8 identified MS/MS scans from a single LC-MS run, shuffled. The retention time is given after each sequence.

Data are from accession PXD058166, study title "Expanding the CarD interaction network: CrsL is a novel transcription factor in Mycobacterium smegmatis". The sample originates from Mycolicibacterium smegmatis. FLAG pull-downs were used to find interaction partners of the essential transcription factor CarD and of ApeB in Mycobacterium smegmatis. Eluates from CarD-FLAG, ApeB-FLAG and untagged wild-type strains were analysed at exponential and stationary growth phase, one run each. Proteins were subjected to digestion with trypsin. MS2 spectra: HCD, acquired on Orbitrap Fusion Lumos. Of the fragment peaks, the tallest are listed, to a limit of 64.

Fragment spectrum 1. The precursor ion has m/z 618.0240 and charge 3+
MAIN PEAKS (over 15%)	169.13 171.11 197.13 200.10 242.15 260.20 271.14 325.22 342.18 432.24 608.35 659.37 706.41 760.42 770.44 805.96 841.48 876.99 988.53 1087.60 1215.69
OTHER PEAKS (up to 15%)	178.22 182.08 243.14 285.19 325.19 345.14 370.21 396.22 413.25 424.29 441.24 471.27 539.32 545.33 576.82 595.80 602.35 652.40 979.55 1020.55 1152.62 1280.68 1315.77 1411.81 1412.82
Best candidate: VAAAGAPVKVDLTGGLGDIK (prob. 99%)
Peak assignments: 841.48 y_18++; 171.11 b_2; 706.41 y_14++; 770.44 y_16++; 805.96 y_17++; 242.15 b_3; 260.20 y_2; 659.37 y_7; 876.99 y_19++; 1087.60 y_11; 760.42 y_8; 988.53 y_10; 200.10 int. AAG; 1215.69 y_12; 608.35 y_12++; 325.22 int. PVK; 197.13 int. PV; 271.14 int. AAAG; 432.24 y_4; 169.13 int. PV-CO; 1412.82 y_14 isotope; 602.35 y_6; 652.40 int. PVKVDL; 1411.81 y_14; 325.19 int. GAPV; 370.21 b_5; 539.32 int. PVKVD; 979.55 b_11; 413.25 a_6; 424.29 int. PVKV; 545.33 y_5; 441.24 b_6
Eluted at 43.4 min

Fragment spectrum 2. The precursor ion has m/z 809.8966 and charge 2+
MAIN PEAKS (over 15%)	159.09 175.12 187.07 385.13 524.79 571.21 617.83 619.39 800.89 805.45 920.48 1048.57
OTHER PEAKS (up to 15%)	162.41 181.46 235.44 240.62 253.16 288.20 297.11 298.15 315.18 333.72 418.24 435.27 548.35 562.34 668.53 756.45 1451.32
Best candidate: [-17.0265]-QSGEWKDGEALFLR (prob. 99%)
Peak assignments: 920.48 y_8; 805.45 y_7; 159.09 imm. W; 617.83 y_10++; 1048.57 y_9; 619.39 y_5; 187.07 int. GE; 524.79 y_9++; 385.13 b_4; 571.21 b_5; 800.89 p-H2O++; 175.12 y_1; 435.27 y_3; 288.20 y_2; 315.18 int. WK; 548.35 y_4; 418.24 y_3-NH3
Eluted at 53.9 min

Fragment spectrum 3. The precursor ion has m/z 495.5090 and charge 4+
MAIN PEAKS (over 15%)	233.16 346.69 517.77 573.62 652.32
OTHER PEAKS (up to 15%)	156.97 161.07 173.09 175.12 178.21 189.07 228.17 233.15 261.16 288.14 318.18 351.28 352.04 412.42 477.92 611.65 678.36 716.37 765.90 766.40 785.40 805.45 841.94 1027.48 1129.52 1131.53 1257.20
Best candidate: FLGMVKPGDQVDFRVDR (prob. 99%)
Peak assignments: 652.32 y_11++; 233.16 a_2; 346.69 y_5++; 573.62 y_15+++; 517.77 y_8++; 175.12 y_1; 716.37 y_12++; 477.92 y_12+++; 261.16 b_2; 228.17 int. VK; 766.40 y_13++ isotope; 189.07 int. GM; 765.90 y_13++; 161.07 int. GM-CO; 288.14 int. GMV; 318.18 b_3
Eluted at 40.6 min

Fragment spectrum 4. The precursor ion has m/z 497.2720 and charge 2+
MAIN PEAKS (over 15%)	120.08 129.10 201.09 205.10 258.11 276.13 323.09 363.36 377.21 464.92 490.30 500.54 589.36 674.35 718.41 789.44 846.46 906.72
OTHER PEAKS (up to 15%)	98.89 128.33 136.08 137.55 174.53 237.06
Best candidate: FGAEVITTR (prob. 99%)
Peak assignments: 120.08 imm. F; 205.10 b_2; 490.30 y_4; 589.36 y_5; 718.41 y_6; 846.46 y_8; 377.21 y_3; 789.44 y_7; 276.13 b_3; 258.11 int. GAE; 201.09 int. AE
Eluted at 29.0 min

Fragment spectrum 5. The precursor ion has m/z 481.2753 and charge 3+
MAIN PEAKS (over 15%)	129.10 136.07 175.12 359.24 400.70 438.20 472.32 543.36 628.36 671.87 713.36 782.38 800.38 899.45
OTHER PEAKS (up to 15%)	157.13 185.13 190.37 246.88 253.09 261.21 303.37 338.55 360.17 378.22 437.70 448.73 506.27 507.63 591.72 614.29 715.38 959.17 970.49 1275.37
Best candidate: VSARPSDSVAIALR (prob. 99%)
Peak assignments: 543.36 y_5; 671.87 y_13++; 359.24 y_3; 800.38 b_8; 472.32 y_4; 782.38 b_8-H2O; 628.36 y_12++; 713.36 b_7; 899.45 b_9; 175.12 y_1; 400.70 b_8++; 157.13 int. AI-CO; 970.49 b_10; 185.13 int. AI
Eluted at 27.9 min

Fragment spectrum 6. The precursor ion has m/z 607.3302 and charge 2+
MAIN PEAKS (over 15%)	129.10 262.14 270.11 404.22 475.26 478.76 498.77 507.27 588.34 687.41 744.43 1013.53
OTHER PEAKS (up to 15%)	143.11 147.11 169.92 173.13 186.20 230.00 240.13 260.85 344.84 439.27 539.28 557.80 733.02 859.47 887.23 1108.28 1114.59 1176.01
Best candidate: VTGPDGVLASAAR (prob. 99%)
Peak assignments: 588.34 y_6; 478.76 y_10++; 475.26 y_5; 507.27 y_11++; 1013.53 y_11; 744.43 y_8; 270.11 int. GPD; 404.22 y_4; 687.41 y_7; 557.80 y_12++; 859.47 y_9; 173.13 a_2; 240.13 b_3-H2O; 1114.59 y_12
Eluted at 30.5 min

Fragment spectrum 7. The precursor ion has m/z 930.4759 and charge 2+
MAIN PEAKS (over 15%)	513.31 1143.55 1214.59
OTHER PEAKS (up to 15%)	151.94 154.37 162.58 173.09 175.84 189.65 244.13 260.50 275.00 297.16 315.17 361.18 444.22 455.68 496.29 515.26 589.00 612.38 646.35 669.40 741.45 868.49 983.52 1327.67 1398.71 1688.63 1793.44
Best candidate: TAAAFALAC[+57.0215]DQAGVPLQR (prob. 99%)
Peak assignments: 513.31 y_4; 1214.59 y_11; 1143.55 y_10; 669.40 y_6; 515.26 b_6-H2O; 868.49 y_8; 1327.67 y_12; 983.52 y_9; 244.13 b_3; 1398.71 y_13; 444.22 b_5-H2O; 315.17 b_4; 612.38 y_5; 361.18 int. AAAF; 496.29 y_4-NH3; 646.35 b_7; 173.09 b_2; 297.16 b_4-H2O
Eluted at 46.8 min

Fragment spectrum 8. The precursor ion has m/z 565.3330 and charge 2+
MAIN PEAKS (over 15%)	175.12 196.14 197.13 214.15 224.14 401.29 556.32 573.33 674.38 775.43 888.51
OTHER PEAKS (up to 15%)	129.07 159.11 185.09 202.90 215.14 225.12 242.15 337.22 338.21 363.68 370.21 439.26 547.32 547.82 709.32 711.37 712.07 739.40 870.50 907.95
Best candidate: QILTTGDLLR (prob. 99%)
Peak assignments: 556.32 p-H2O++; 888.51 y_8; 775.43 y_7; 674.38 y_6; 214.15 a_2; 573.33 y_5; 197.13 int. LT-H2O; 401.29 y_3; 224.14 b_2-H2O; 175.12 y_1; 215.14 int. LT; 242.15 b_2; 439.26 b_4-NH3; 870.50 y_8-H2O; 337.22 b_3-H2O; 338.21 b_3-NH3; 711.37 b_7-H2O; 225.12 b_2-NH3
Eluted at 42.7 min